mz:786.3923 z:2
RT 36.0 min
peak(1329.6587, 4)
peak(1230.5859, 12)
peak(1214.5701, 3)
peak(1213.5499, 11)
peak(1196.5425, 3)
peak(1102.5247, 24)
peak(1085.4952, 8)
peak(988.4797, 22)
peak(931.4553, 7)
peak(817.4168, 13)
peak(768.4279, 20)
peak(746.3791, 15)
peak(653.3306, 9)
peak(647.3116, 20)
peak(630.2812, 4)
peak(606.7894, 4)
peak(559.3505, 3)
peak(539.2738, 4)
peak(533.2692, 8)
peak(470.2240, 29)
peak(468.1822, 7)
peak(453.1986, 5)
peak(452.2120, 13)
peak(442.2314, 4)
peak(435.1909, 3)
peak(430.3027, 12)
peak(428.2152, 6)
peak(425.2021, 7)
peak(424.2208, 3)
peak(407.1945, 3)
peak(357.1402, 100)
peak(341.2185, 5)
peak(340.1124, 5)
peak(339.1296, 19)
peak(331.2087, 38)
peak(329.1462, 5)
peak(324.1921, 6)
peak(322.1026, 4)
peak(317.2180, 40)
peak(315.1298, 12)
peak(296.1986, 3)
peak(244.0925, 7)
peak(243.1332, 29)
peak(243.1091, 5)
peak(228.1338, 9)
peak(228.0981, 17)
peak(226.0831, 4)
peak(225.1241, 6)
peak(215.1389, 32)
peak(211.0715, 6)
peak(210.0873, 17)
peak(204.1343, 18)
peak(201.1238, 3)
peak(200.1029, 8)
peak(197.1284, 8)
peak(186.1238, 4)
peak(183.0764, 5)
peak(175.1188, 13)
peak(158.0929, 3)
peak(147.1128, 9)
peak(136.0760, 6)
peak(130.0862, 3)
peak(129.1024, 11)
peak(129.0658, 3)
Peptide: ELVQNGNAVNSDGVR
Probability correct: 99%
Other candidates: none in contention
PTMs: none | Formula: C63H106N22O25 | Calculated mass: 1570.7699 Da | Precursor mass error: +0.1 ppm | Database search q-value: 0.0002 | From protein: Flagellar hook-associated protein 3 (TDE_2353, Q73K69) | Position in protein: 122-136 | Order not fixed by the main ion series: E1-L2, S11-D12, G13-V14
Identified fragments: 175.1188 [y1], 331.2087 [y3], 533.2692 [y5], 647.3116 [y6], 746.3791 [y7], 817.4168 [y8], 931.4553 [y9], 988.4797 [y10], 1102.5247 [y11], 1230.5859 [y12], 1329.6587 [y13], 243.1332 [b2], 158.0929 [y1-NH3], 630.2812 [y6-NH3], 1085.4952 [y11-NH3], 1213.5499 [y12-NH3], 606.7894 [y12-H2O²⁺], 225.1241 [b2-H2O], 324.1921 [b3-H2O], 215.1389 [a2], 243.1091 [internal-GNA], 341.2185 [internal-LVQ]

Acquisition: Sample from Treponema denticola ATCC 35405. Conditions of this sample: strain: ATCC 35405. Digestion enzyme: trypsin. Instrument used: Q Exactive.